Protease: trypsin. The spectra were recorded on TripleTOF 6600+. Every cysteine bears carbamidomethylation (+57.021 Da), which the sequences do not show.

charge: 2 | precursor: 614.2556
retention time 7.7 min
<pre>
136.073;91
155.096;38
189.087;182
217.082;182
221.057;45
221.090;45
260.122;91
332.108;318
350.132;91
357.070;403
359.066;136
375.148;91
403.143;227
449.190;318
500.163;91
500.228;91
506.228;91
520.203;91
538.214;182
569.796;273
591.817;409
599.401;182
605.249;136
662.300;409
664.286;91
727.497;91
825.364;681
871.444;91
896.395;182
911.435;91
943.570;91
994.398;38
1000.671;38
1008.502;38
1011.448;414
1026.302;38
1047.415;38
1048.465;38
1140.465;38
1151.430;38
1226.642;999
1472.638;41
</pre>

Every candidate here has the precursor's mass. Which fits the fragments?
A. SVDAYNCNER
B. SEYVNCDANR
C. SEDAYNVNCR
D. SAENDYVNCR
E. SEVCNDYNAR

Answer: C
Matched ions (b and y): 1 for A, 5 for B, 8 for C, 2 for D and 4 for E.

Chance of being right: 99%
Annotated peaks: 449.190: y3, 662.300: y5, 825.364: y6, 896.395: y7, 1140.465: y9, 217.082: b2, 332.108: b3, 403.143: b4, 994.398: y8-NH3, 189.087: a2, 375.148: a4, 605.249: parent-H2O^2, 350.132: internal DAY, 136.073: imm. Y